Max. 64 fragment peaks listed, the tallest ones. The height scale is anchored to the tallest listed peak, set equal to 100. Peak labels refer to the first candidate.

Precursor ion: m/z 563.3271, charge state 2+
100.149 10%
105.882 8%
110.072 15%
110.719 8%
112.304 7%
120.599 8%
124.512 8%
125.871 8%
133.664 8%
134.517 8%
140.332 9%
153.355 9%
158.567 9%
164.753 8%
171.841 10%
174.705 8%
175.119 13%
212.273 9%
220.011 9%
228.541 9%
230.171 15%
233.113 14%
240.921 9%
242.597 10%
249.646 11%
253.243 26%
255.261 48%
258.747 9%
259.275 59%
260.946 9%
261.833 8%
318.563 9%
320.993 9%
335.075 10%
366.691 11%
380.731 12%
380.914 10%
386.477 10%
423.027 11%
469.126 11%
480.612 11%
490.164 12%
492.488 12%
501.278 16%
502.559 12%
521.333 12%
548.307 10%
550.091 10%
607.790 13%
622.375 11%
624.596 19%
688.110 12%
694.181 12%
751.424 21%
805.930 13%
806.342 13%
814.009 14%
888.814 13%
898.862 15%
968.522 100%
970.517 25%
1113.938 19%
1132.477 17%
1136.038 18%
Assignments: y1 (175.12) | b2 (521.33) | b3 (622.38) | b4 (751.42) | whole tag (230.17)
Best candidate: YK(+229.16)TEISR (confidence 40%)

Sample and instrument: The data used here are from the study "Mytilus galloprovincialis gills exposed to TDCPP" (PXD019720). Organism of origin: Mytilus galloprovincialis. Protein digestion was performed with trypsin. What were the spectra measured on? LTQ Orbitrap Elite.